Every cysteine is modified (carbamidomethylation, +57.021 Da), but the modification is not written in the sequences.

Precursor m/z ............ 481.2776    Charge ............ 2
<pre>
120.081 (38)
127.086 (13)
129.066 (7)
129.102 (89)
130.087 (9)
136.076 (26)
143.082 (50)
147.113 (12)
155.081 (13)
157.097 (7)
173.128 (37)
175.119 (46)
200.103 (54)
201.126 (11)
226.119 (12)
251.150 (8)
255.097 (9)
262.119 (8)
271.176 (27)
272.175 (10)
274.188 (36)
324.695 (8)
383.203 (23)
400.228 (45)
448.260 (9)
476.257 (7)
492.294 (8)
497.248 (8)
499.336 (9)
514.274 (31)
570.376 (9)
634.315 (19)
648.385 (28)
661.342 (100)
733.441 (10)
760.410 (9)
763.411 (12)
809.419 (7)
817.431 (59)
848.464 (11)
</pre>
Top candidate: IDYAVKPR
ID confidence: probable
Next best: -
Modified residues: none
Elemental formula: C44H72N12O12
Monoisotopic mass: 960.5393 Da
Precursor mass error: +1.4 ppm
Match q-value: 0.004
Peptide ends: one end was not made by the enzyme
Residues whose order the peaks leave open: V5-K6
Peak annotations:
<pre>
120.081 (38) (?)
127.086 (13) (?)
129.066 (7) (?)
129.102 (89) (?)
130.087 (9) (?)
136.076 (26) (imm Y)
143.082 (50) (?)
147.113 (12) (?)
155.081 (13) (?)
157.097 (7) (?)
173.128 (37) (?)
175.119 (46) (y1)
200.103 (54) (?)
201.126 (11) (a2)
226.119 (12) (?)
251.150 (8) (?)
255.097 (9) (?)
262.119 (8) (?)
271.176 (27) (?)
272.175 (10) (y2)
274.188 (36) (?)
324.695 (8) (?)
383.203 (23) (?)
400.228 (45) (?)
448.260 (9) (?)
476.257 (7) (?)
492.294 (8) (?)
497.248 (8) (?)
499.336 (9) (y4)
514.274 (31) (?)
570.376 (9) (y5)
634.315 (19) (?)
648.385 (28) (?)
661.342 (100) (?)
733.441 (10) (y6)
760.410 (9) (?)
763.411 (12) (?)
809.419 (7) (?)
817.431 (59) (?)
848.464 (11) (y7)
</pre>

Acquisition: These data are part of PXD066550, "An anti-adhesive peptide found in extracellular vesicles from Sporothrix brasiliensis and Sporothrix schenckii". Sample source (organism): Sporothrix sp. Protease for the digest: trypsin. The peptide ions were fragmented by HCD; the mass spectrometer was Orbitrap Exploris 480.